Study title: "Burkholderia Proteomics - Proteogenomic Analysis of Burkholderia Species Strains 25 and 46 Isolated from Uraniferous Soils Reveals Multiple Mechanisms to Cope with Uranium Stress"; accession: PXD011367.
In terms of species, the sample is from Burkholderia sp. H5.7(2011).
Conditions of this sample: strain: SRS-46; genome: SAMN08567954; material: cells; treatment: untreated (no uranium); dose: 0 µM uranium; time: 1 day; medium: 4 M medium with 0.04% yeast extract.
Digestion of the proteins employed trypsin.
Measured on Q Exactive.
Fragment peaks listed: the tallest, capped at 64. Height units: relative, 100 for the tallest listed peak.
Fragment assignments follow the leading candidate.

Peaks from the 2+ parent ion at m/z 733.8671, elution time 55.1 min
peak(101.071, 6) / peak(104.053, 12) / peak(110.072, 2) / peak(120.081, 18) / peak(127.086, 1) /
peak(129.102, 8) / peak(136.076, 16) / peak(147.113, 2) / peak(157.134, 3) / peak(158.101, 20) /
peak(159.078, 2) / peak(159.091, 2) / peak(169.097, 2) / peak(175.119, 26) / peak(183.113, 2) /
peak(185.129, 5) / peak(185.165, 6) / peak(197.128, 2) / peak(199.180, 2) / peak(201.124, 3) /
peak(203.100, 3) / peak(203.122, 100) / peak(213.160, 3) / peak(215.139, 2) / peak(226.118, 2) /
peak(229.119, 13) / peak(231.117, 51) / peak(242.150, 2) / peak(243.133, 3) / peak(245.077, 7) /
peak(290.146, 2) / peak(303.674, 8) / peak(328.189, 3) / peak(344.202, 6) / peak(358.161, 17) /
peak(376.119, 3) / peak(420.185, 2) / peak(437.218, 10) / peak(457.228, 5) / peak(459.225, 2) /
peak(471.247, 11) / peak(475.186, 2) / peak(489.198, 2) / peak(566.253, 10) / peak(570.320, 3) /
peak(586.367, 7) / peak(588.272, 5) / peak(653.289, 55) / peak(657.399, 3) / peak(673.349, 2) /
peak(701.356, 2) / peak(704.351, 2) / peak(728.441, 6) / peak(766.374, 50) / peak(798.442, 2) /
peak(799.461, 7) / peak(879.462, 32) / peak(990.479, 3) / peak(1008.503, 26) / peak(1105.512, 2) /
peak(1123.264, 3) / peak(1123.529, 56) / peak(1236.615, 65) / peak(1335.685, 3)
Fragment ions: {"175.12": "y1", "290.15": "y2", "437.22": "y3", "566.25": "y4", "653.29": "y5", "766.37": "y6", "879.46": "y7", "1008.50": "y8", "1123.53": "y9", "1236.62": "y10", "1335.69": "y11", "231.12": "b2", "344.20": "b3", "459.23": "b4", "588.27": "b5", "701.36": "b6", "420.19": "y3-NH3", "1105.51": "y9-H2O", "203.12": "a2", "183.11": "int(IS-H2O)", "185.17": "int(VL-CO)", "201.12": "int(IS)", "213.16": "int(VL)", "215.14": "int(EL-CO)", "229.12": "int(LD)", "243.13": "int(EL)", "245.08": "int(DE)", "328.19": "int(VLD)", "358.16": "int(LDE)", "457.23": "int(VLDE)", "471.25": "int(LDEL)", "104.05": "imm M", "120.08": "imm F"}
Putative IDs:
- MVLDELISEFDR (very strong)
Modifications: none; Elemental formula: C64H103N15O22S; Calculated mass: 1465.7123 Da; Matched intensity: 82%; Bonds covered: 11 of 11; Neutral mass: 1465.720 Da